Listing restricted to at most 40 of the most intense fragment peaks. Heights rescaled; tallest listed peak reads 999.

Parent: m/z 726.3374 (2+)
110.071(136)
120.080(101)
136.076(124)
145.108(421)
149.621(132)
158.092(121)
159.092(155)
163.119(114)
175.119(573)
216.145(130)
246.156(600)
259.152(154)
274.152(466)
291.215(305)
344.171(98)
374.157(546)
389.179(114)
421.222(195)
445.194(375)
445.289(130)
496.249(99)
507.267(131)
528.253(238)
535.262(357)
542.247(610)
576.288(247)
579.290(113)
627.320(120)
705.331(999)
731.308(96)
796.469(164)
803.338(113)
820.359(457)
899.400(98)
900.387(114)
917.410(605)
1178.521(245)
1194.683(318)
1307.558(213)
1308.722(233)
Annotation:
| m/z | ion |
|---|---|
| 705.331 | y5 |
| 917.410 | y7 |
| 246.156 | a1 |
| 175.119 | y1 |
| 274.152 | b1 |
| 820.359 | y6 |
| 145.108 | whole tag |
| 535.262 | b3 |
| 576.288 | y4 |
| 1178.521 | y9 |
| 421.222 | b2 |
| 159.092 | imm. W |
| 507.267 | a3 |
| 158.092 | y1-NH3 |
| 900.387 | y7-NH3 |
| 803.338 | y6-NH3 |
| 120.080 | imm. F |
| 899.400 | y7-H2O |
| 344.171 | y2-NH3 |
Match: [iTRAQ4plex]-EFNPN[Deamidated]EQSWR
Posterior probability: 98%
Next best: nothing close
PTMs: an iTRAQ 4-plex tag on the N-terminus and deamidation on N5; Calculated mass: 1450.6599 Da; Backbone bonds with an ion: 7 of 9; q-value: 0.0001; Taxon: Mus musculus; Observed mass: 1450.660 Da; Residues whose order the peaks leave open: Q7-W9

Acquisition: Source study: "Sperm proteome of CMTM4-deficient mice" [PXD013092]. In terms of species, the sample is from Mus musculus. Conditions of this sample: material: sperm; itraq mix: Cmtm4 knockout and wild type. Enzyme used for proteolysis: trypsin. Tandem mass spectra were obtained on Q Exactive.